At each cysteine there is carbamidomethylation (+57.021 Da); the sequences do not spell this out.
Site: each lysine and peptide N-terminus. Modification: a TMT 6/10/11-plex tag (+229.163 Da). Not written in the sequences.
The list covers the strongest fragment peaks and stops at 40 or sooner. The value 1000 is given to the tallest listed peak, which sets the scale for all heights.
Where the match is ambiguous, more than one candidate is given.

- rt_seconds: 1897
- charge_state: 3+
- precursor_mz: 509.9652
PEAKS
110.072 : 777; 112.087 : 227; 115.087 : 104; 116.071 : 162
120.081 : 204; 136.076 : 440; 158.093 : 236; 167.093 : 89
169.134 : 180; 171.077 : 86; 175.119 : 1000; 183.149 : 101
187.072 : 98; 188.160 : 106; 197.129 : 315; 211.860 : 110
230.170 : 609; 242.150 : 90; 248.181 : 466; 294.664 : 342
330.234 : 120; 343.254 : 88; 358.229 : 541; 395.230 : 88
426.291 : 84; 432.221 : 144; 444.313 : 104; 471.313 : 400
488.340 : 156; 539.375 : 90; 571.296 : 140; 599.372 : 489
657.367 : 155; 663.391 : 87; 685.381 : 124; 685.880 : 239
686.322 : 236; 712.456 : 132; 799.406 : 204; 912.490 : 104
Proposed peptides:
#1 QLQILDRQER - 99%
Modified residues: only the fixed ones
Molecular formula: C62[13C]4H115N20[15N]O20
Calculated monoisotopic mass: 1526.8732 Da
Error: +0.4 ppm
Bonds covered: 7 of 9
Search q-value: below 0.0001
Protein: ATP phosphoribosyltransferase (hisG, Q31Q54)
Residues: 36-45
Measured neutral mass: 1526.874 Da
Residues whose order the peaks leave open: L5-D6, Q8-E9
Peaks accounted for:
175.119 → y1
230.170 → cleaved tag
358.229 → b1
599.372 → b3
471.313 → b2
294.664 → y4++
686.322 → y5-NH3
158.093 → y1-NH3
112.087 → imm. R-NH3
799.406 → y6-NH3
432.221 → y3
571.296 → y4-NH3
712.456 → b4
330.234 → a1
912.490 → y7-NH3
242.150 → internal-LQ

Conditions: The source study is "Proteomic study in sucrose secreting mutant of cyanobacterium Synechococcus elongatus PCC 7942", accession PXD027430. The sample was obtained from Synechococcus elongatus PCC 7942 = FACHB-805. Sample conditions: strain: PCC 7942. Cleaved with trypsin. Instrument | Q Exactive HF.